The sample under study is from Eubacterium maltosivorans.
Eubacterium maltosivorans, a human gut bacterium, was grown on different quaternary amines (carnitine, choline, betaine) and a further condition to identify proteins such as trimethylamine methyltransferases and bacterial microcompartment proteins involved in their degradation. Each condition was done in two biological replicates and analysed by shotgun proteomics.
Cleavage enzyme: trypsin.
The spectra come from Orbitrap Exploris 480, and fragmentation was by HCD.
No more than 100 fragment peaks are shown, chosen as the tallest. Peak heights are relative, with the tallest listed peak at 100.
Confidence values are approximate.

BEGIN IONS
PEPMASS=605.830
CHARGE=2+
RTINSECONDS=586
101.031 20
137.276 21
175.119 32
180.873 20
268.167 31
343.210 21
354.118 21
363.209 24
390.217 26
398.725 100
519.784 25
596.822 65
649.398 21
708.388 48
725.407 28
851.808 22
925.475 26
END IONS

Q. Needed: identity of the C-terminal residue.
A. Arginine, i.e. R.

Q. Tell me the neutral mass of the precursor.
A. 1209.645 Da, calculated as (m/z − 1.00728) × 2.

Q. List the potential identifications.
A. ATLEAPERPAR
Confidence: firm
Alternatives: -

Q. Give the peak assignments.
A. 175.119 = y_1; 343.210 = y_3; 725.407 = y_6; 363.209 = y_6^2; 398.725 = y_7^2; 519.784 = y_9^2; 708.388 = y_6-NH3; 390.217 = y_7-NH3^2; 268.167 = b_3-H2O; 596.822 = precursor-H2O^2

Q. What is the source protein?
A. 4-hydroxy-3-methylbut-2-enyl diphosphate reductase (ispH, A0A2A5TA71), residues 660 to 670.